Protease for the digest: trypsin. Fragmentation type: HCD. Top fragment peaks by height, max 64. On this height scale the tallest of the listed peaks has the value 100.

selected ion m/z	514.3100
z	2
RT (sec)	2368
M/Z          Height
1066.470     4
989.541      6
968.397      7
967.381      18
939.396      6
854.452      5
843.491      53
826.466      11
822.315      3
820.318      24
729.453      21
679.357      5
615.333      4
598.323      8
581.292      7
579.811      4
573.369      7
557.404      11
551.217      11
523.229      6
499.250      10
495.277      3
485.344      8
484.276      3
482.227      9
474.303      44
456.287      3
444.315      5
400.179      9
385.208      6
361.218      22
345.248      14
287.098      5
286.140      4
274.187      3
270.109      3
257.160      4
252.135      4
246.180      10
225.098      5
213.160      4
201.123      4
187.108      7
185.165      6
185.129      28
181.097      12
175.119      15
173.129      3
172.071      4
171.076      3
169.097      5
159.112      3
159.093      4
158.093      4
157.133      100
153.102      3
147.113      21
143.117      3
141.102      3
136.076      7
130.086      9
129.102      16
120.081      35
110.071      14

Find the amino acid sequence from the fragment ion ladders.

For precursor m/z 514.3100 and charge 2+: neutral mass 1026.605 Da.

Beginning at water plus a proton (19.018), read the y ions from the C-terminus:
y1 147.113: +128.095 = K
y2 246.180: +99.067 = V
y3 345.248: +99.068 = V
y4 444.315: +99.067 = V
y5 557.404: +113.089 = L/I
y7 729.453: +172.049 = perhaps D + G (order unknown)
y8 843.491: +114.038 = N
Beyond the last y ion, up to the whole peptide (MH+): 184.12 = perhaps A + L/I (order unknown)

Partial sequence: <gap 184.12>N<gap 172.049>LVVVK. Read L as L or I.

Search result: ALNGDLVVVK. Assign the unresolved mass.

The gap of 184.12 is AL, calculated 184.121.
The gap of 172.049 is GD, calculated 172.048.
The peptide's calculated mass is 1026.607 Da.

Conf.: 99%
Assignments: 129.102: y1-H2O, 130.086: y1-NH3, 147.113: y1, 157.133: a2, 185.129: b2, 246.180: y2, 286.140: int GDL, 287.098: int NGD, 345.248: y3, 385.208: int GDLV, 400.179: int LNGD, 444.315: y4, 557.404: y5, 729.453: y7, 826.466: y8-NH3, 843.491: y8